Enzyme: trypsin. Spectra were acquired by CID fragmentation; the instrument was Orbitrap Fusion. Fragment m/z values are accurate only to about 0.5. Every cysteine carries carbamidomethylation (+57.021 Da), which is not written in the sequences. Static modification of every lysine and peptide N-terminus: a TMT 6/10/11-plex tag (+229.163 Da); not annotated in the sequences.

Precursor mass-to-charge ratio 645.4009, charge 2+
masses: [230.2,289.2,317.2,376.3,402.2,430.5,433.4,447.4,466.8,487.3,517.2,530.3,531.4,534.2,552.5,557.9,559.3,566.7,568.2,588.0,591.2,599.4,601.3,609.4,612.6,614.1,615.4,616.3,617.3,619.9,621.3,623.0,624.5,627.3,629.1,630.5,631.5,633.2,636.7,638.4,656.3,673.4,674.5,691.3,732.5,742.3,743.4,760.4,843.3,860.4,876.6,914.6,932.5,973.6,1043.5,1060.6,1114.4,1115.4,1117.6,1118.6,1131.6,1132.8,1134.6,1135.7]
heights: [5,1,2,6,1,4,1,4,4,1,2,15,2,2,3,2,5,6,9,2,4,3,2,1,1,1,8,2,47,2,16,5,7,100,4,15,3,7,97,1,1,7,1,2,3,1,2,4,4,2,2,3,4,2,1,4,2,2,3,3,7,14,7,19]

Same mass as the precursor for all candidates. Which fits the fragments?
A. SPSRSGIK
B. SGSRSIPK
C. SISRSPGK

C, that is, SISRSPGK. Matched b and y ions stand at 7 for A, 7 for B and 13 for C.

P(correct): 99%
Matched peaks: {"317.2": "b1", "376.3": "y1", "517.2": "b3", "530.3": "y3", "531.4": "y3 M+1", "599.4": "y4-H2O", "617.3": "y4", "636.7": "prec-H2O++", "673.4": "b4", "674.5": "b4 M+1", "732.5": "a5", "743.4": "b5-NH3", "760.4": "b5", "860.4": "y6", "914.6": "b7"}